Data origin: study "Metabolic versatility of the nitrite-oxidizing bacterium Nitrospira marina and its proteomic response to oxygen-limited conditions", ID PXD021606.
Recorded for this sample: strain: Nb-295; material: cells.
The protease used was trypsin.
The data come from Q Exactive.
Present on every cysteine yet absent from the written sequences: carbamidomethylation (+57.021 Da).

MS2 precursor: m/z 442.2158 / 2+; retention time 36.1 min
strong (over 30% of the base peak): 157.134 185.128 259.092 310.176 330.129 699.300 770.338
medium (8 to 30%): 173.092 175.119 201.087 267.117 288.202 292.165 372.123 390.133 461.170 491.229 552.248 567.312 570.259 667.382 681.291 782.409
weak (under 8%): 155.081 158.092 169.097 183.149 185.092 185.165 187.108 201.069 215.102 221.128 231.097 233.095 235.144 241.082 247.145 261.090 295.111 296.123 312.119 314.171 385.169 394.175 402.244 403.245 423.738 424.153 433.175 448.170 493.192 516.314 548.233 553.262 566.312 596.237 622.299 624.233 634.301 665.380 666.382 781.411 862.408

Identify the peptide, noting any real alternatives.
1. LAEEMYK, high

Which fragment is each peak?
157.134: a2
173.092: int(AE-CO)
185.128: b2
201.087: int(AE)
231.097: int(EE-CO)
233.095: int(EM-CO)
241.082: int(EE-H2O)
259.092: int(EE)
261.090: int(EM)
267.117: int(MY-CO)
292.165: y2-H2O
295.111: int(MY)
310.176: y2
312.119: int(AEE-H2O)
314.171: b3
330.129: int(AEE)
372.123: int(EEM-H2O)
390.133: int(EEM)
424.153: int(EMY)
461.170: int(AEEM)
552.248: y4-H2O
570.259: y4
681.291: y5-H2O
699.300: y5
770.338: y6

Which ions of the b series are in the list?
b2 and b3.

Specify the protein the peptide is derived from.
Chaperone protein DnaK (dnaK, A0A0K2GDF1, Nitrospira moscoviensis), residues 593 to 599; it is shared, with other genes numbering 1.

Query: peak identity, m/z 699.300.
m/z 699.300 is assigned as y5, that is, the last 5 residues (EEMYK), charge 1+.